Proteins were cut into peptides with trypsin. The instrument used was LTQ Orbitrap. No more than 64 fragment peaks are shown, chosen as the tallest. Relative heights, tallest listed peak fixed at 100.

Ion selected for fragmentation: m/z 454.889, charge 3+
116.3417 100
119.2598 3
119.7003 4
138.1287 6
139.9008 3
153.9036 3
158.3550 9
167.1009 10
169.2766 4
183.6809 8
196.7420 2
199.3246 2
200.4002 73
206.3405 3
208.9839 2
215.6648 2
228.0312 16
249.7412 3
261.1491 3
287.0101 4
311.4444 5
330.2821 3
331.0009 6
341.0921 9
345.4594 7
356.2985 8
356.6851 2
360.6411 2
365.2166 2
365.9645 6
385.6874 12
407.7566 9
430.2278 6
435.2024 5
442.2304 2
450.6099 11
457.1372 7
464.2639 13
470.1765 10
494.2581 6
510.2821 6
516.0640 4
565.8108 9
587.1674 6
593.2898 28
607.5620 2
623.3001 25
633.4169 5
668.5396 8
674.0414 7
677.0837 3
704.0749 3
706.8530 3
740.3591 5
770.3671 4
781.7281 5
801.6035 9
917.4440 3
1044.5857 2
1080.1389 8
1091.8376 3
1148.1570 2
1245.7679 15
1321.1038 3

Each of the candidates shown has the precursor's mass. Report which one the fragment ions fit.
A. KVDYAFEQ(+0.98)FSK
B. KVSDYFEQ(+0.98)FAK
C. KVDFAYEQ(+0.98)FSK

Answer: B

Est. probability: 0.98
Labelled peaks:
y3: 365.2166
y6^2: 385.6874
b4: 430.2278
b7^2: 435.2024
y4: 494.2581
b5: 593.2898
y5: 623.3001
b6: 740.3591
y6: 770.3671